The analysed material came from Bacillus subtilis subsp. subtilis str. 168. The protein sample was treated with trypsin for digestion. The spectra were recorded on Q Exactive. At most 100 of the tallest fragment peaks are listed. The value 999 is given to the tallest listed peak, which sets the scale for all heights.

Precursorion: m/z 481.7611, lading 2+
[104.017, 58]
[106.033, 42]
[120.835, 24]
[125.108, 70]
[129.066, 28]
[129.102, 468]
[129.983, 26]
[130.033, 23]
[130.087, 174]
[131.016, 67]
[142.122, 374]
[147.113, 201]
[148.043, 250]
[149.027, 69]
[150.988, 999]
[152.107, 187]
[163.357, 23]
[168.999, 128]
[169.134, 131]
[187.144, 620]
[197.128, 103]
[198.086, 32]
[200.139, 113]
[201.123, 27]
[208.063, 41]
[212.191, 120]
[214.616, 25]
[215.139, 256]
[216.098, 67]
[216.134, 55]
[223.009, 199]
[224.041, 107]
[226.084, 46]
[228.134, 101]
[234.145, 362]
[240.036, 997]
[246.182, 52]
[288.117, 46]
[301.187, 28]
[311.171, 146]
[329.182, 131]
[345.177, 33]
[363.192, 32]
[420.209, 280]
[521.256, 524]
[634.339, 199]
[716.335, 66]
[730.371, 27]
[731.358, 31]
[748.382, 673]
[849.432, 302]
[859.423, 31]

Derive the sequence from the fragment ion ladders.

A neutral mass of 961.508 Da follows from the precursor at m/z 481.7611 with charge 2+.

From the C-terminus, the y series, with water plus one proton (19.018) as its origin:
y1 147.113: +128.095 = K
y2 234.145: +87.032 = S
y3 363.192: +129.047 = E
y4 420.209: +57.017 = G
y5 521.256: +101.047 = T
y6 634.339: +113.083 = L/I
y7 748.382: +114.043 = N
y8 849.432: +101.050 = T
From the final y ion to the full peptide (MH+): 113.08 = L/I

b series, read from the N-terminus, starting from a proton (1.007):
b2 215.139: +214.132 = maybe L/I + T; order not shown
b3 329.182: +114.043 = N

Matched to LTNLTGESK, 961.508 Da calc. The steps do not tell L from I, so the letters chosen there are not shown by the ladders.

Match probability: 99%
Ions assigned: y1 at 147.113 | y2 at 234.145 | y3 at 363.192 | y4 at 420.209 | y5 at 521.256 | y6 at 634.339 | y7 at 748.382 | y8 at 849.432 | b2 at 215.139 | b3 at 329.182 | y1-H2O at 129.102 | y1-NH3 at 130.087 | y2-H2O at 216.134 | y3-H2O at 345.177 | y7-H2O at 730.371 | y7-NH3 at 731.358 | b2-H2O at 197.128 | b3-H2O at 311.171 | a2 at 187.144 | a3 at 301.187 | int TN-H2O at 198.086 | int NL-CO at 200.139 | int TN at 216.098 | int NL at 228.134 | int TGE at 288.117